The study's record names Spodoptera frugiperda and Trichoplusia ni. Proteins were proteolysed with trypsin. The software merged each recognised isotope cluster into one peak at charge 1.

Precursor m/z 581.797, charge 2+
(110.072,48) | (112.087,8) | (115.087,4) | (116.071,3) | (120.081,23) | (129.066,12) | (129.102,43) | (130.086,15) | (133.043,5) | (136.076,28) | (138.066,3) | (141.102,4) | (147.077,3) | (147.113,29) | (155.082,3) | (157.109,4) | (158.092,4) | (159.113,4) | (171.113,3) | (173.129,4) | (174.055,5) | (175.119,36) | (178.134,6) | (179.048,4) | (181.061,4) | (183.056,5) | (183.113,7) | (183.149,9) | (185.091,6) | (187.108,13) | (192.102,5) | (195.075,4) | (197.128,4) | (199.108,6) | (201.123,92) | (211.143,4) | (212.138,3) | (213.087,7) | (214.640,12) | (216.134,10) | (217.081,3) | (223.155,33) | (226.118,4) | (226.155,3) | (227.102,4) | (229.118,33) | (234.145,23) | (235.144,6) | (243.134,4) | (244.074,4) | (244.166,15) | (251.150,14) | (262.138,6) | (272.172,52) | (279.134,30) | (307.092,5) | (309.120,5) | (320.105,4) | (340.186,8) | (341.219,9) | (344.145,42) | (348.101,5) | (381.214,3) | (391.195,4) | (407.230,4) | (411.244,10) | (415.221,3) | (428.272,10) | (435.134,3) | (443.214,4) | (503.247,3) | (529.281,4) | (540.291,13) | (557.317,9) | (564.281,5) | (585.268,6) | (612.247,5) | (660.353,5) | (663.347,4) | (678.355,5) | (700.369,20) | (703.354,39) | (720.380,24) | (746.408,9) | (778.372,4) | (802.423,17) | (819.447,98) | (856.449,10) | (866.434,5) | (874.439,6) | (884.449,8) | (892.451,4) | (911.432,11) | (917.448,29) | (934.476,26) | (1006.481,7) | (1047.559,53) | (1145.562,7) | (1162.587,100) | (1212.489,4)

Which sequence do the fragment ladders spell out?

The precursor at m/z 581.797 with charge 2+ has a neutral mass of 1161.579 Da.

y ladder, starting at 19.018 for water plus a proton, read from the C-terminus:
y1 175.119: +156.101 = R
y2 272.172: +97.053 = P
y3 428.272: +156.100 = R
y4 557.317: +129.045 = E
y5 720.380: +163.063 = Y
y6 819.447: +99.067 = V
y7 934.476: +115.029 = D
y8 1047.559: +113.083 = L/I
Remainder from the last y ion to MH+: 115.03 = D

Start at 1.007 (a proton) and follow the b series from the N-terminus:
b2 229.118: +228.111 = possibly D + L/I, or E + V, or M + P
b3 344.145: +115.027 = D
b4 443.214: +99.069 = V

So the match is DLDVYERPR, and its mass works out to 1161.578 Da. The masses do not tell L from I, so that choice is not read from the ladders.

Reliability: confident
Fragment annotation: 175.119 y1, 272.172 y2, 428.272 y3, 557.317 y4, 720.380 y5, 819.447 y6, 934.476 y7, 1047.559 y8, 229.118 b2, 344.145 b3, 443.214 b4, 157.109 y1-H2O, 158.092 y1-NH3, 411.244 y3-NH3, 540.291 y4-NH3, 703.354 y5-NH3, 802.423 y6-NH3, 917.448 y7-NH3, 201.123 a2, 415.221 a4, 1162.587 precursor, 112.087 immonium R-NH3, 136.076 immonium Y